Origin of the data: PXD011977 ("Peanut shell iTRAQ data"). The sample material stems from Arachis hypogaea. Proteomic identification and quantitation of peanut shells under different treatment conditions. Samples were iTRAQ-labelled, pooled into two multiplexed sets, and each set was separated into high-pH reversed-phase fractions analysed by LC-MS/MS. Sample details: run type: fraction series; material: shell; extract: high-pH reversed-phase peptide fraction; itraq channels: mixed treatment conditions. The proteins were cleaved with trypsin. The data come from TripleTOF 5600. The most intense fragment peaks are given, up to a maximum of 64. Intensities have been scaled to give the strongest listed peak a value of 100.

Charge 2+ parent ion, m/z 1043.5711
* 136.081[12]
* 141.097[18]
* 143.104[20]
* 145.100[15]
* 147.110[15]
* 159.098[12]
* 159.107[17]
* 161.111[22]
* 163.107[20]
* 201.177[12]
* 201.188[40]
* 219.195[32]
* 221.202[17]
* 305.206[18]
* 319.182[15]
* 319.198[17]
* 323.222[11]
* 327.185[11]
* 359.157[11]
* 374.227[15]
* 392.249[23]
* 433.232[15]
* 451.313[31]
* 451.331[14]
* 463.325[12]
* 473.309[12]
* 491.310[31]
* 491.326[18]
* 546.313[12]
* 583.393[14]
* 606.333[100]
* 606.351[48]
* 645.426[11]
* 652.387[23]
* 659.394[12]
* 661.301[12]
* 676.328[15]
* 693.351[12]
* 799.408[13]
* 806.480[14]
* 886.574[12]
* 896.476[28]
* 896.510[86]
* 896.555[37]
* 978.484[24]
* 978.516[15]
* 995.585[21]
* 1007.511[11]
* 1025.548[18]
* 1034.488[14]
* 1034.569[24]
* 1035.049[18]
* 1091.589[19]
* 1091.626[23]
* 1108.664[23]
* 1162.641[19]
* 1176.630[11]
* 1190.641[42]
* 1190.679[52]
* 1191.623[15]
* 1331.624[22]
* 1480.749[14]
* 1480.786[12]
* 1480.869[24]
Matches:
* (itraq8)-SVN(deam)SLGDLVPFSNK(itraq8) - 99%
Mods: an iTRAQ 8-plex tag on the N-terminus, deamidation on N3 and an iTRAQ 8-plex tag on K14
Mass error: -13.9 ppm
Intensity explained: 36%
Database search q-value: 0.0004
Source protein: allene-oxide cyclase (Ahy_B10g105960, A0A444X9B6)
Residues: 103-116
What each peak is:
* 136.081[12] "none"
* 141.097[18] "none"
* 143.104[20] "none"
* 145.100[15] "none"
* 147.110[15] "none"
* 159.098[12] "none"
* 159.107[17] "none"
* 161.111[22] "none"
* 163.107[20] "none"
* 201.177[12] "none"
* 201.188[40] "none"
* 219.195[32] "none"
* 221.202[17] "none"
* 305.206[18] "none"
* 319.182[15] "none"
* 319.198[17] "none"
* 323.222[11] "none"
* 327.185[11] "none"
* 359.157[11] "none"
* 374.227[15] "none"
* 392.249[23] "b1"
* 433.232[15] "none"
* 451.313[31] "y1"
* 451.331[14] "none"
* 463.325[12] "a2"
* 473.309[12] "b2-H2O"
* 491.310[31] "b2"
* 491.326[18] "none"
* 546.313[12] "y7-NH3(2+)"
* 583.393[14] "none"
* 606.333[100] "b3"
* 606.351[48] "none"
* 645.426[11] "none"
* 652.387[23] "y3"
* 659.394[12] "none"
* 661.301[12] "none"
* 676.328[15] "none"
* 693.351[12] "none"
* 799.408[13] "none"
* 806.480[14] "none"
* 886.574[12] "none"
* 896.476[28] "none"
* 896.510[86] "y5"
* 896.555[37] "none"
* 978.484[24] "none"
* 978.516[15] "b7"
* 995.585[21] "y6"
* 1007.511[11] "none"
* 1025.548[18] "none"
* 1034.488[14] "none"
* 1034.569[24] "precursor-H2O(2+)"
* 1035.049[18] "none"
* 1091.589[19] "b8"
* 1091.626[23] "y7-NH3"
* 1108.664[23] "y7"
* 1162.641[19] "none"
* 1176.630[11] "none"
* 1190.641[42] "b9"
* 1190.679[52] "none"
* 1191.623[15] "none"
* 1331.624[22] "none"
* 1480.749[14] "none"
* 1480.786[12] "none"
* 1480.869[24] "none"